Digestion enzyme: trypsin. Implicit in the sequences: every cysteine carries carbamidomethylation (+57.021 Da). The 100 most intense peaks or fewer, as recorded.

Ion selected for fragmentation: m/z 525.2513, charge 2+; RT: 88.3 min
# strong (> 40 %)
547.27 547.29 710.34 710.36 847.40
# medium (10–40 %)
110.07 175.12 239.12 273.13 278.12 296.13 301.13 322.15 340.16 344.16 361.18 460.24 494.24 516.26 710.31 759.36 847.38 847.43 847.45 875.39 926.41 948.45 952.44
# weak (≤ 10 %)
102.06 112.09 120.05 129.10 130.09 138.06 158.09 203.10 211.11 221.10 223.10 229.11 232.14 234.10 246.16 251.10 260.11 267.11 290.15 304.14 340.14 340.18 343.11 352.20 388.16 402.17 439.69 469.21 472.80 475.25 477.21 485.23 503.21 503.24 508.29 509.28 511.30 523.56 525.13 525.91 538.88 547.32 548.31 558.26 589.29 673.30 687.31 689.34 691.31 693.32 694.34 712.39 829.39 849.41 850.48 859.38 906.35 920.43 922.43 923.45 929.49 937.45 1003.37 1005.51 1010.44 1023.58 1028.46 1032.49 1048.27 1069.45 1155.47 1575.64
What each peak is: 110.07: immonium H | 158.09: y1-NH3 | 175.12: y1 | 203.10: b2 | 290.15: y2 | 322.15: b3-H2O | 340.16: b3 | 344.16: y3-NH3 | 361.18: y3 | 388.16: int HYS | 402.17: int THY | 460.24: y4 | 547.29: y5 | 689.34: b6 | 693.32: y6-NH3 | 710.34: y6 | 829.39: y7-H2O | 847.40: y7 | 875.39: b8 | 948.45: y8
First choice: TTHYSVADR
ID confidence: almost certain, 99%
Could also be: none
PTMs: none | Calculated mass: 1048.4938 Da | Error: -5.4 ppm | Matched intensity: 41% | Bonds covered: 8 of 8 | Observed mass: 1048.488 Da | Specificity: one end was not made by the enzyme | Stretches of unproven order: none